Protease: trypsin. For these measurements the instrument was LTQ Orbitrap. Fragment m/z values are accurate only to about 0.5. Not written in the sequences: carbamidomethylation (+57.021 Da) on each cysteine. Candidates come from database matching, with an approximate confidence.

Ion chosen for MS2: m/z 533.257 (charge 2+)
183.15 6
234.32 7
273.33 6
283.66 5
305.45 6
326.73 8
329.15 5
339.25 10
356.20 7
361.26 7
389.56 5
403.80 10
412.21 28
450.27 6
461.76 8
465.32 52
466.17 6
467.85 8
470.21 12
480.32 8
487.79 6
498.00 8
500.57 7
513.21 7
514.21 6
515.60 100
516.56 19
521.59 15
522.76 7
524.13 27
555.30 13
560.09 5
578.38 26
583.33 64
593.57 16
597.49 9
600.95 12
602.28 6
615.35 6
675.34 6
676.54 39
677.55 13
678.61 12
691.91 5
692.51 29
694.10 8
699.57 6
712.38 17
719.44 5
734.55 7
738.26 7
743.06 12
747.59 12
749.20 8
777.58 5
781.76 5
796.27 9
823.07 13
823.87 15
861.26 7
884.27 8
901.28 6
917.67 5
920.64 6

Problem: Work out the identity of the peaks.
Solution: 234.32 y2 +SK | 305.45 y3 +A | 465.32 y4 +C | 578.38 y5 +I | 692.51 y6 +N | 412.21 y7++ +M | 675.34 y6-NH3 | 356.20 b3-H2O | 470.21 b4-H2O | 583.33 b5-H2O | 466.17 y4 13C

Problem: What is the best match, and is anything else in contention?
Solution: EIMNICASK [99%]

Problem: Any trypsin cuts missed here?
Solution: Zero.

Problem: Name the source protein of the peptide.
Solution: Uncharacterized protein (OsJ_05464, B9F352), residues 1138 to 1146; the same sequence is also encoded elsewhere (other genes: 1).

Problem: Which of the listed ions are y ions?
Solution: y2, y3, y4, y5, y6 and y7.

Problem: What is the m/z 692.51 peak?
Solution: The signal at m/z 692.51 is annotated y6: the last 6 residues (NICASK), charge 1+.